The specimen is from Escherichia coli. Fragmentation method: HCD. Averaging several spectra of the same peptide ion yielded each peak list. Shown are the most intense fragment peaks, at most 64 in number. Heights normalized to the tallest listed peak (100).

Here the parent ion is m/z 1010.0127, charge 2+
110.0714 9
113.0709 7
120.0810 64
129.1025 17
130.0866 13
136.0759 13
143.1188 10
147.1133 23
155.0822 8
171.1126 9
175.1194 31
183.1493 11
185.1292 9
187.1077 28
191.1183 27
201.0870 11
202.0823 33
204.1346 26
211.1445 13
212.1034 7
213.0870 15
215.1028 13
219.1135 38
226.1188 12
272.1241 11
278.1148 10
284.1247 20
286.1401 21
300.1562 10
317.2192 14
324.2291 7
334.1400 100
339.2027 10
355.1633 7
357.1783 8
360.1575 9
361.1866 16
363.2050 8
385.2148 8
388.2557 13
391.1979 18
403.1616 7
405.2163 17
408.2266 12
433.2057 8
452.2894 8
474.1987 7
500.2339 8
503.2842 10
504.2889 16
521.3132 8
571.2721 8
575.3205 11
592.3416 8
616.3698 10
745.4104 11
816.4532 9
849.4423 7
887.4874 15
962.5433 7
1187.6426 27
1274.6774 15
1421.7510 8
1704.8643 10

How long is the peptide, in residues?
Length: 18 residues.

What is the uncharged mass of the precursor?
The m/z less the proton mass (1.00728), all multiplied by 2, is 2018.011 Da.

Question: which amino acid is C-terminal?
R = arginine.

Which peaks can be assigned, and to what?
y1 175.1194, y3 361.1866, y7 849.4423, y8 962.5433, y10 1187.6426, y11 1274.6774, y12 1421.7510, y15 1704.8643, b2 202.0823, internal-PDA 284.1247, internal-LDA 300.1562, internal-DAF 334.1400, internal-PQL 339.2027, internal-PQLL 452.2894, imm(F) 120.0810

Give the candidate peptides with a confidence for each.
SNLPDAFSPQLLFLDADR
Confidence: 0.99

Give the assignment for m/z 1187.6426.
m/z 1187.6426 is y10: the last 10 residues (PQLLFLDADR), charge 1+.

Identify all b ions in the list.
b2.

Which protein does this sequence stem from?
RNase adapter protein RapZ (rapZ, P0A894), residues 72 to 89.

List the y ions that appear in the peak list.
y1, y3, y7, y8, y10, y11, y12 and y15.